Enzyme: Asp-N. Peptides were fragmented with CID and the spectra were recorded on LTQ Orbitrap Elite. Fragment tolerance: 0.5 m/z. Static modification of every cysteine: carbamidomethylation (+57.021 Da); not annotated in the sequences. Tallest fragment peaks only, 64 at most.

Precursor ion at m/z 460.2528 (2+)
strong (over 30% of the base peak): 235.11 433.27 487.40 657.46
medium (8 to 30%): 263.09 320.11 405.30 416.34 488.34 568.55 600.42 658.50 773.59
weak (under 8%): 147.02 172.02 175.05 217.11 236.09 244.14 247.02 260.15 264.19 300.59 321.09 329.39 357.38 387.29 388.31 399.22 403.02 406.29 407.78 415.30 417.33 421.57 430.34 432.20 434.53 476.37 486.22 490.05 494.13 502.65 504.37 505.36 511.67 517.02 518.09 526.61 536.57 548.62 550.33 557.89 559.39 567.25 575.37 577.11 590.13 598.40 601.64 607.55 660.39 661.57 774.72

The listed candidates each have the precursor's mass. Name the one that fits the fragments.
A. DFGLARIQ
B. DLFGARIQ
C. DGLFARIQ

Candidate A: DFGLARIQ. Matching b and y ions: 17 for A, 11 for B and 11 for C.

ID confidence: 99%
Assigned peaks:
m/z 147.02: y1
m/z 260.15: y2
m/z 416.34: y3
m/z 487.40: y4
m/z 600.42: y5
m/z 657.46: y6
m/z 263.09: b2
m/z 320.11: b3
m/z 433.27: b4
m/z 504.37: b5
m/z 660.39: b6
m/z 773.59: b7
m/z 415.30: b4-H2O
m/z 486.22: b5-H2O
m/z 235.11: a2
m/z 405.30: a4
m/z 417.33: y3 M+1
m/z 488.34: y4 M+1
m/z 505.36: b5 M+1
m/z 658.50: y6 M+1
m/z 661.57: b6 M+1
m/z 774.72: b7 M+1